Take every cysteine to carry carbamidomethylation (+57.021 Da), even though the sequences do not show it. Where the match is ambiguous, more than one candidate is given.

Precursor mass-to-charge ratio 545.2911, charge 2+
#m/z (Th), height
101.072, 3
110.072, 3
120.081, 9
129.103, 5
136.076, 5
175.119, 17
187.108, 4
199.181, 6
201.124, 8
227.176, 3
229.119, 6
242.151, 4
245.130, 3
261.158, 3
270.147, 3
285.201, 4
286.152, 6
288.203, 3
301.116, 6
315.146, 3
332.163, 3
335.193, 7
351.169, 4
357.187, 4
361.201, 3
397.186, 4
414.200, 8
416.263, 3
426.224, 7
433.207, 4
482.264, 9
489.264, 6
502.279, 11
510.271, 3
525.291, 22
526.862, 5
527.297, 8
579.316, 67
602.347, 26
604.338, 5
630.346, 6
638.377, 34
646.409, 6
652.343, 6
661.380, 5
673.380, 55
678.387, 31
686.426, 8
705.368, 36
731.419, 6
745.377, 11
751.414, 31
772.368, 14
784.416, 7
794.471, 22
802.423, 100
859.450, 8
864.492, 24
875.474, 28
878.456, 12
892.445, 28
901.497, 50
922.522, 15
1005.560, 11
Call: STVEALQWR (secure)
Elemental formula: C48H76N14O15 | Theoretical neutral mass: 1088.5615 Da | Precursor mass error: +5.7 ppm | Cleavages seen: 7 of 8 | Protein's organism: Toxoplasma gondii | Precursor neutral mass: 1088.568 Da
Peak identities:
mz,ion
175.119,y1
361.201,y2
489.264,y3
602.347,y4
673.380,y5
802.423,y6
901.497,y7
784.416,y6-H2O
270.147,b3-H2O
101.072,Q immonium
Probably co-isolated: QGFPM[Oxidation]MQGVLVNHR/3 at m/z 543.94, with y3 426.224, y4 525.291, y5 638.377, y7 794.471

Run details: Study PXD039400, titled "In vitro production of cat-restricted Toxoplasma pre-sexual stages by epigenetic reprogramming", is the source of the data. Species listed for the study: Homo sapiens and Toxoplasma gondii RH. Sample details: strain: RH AP2XII-1 mAID / AP2XI-2 mAID; material: infected human foreskin fibroblast cells; genotype: AP2XII-1 and AP2XI-2 conditional double knockdown (auxin-inducible degron); treatment: indole-3-acetic acid (AP2 depletion); time: 48 h; medium: DMEM with 10% fetal bovine serum. Proteolysis: trypsin. MS instrument: Q Exactive HF.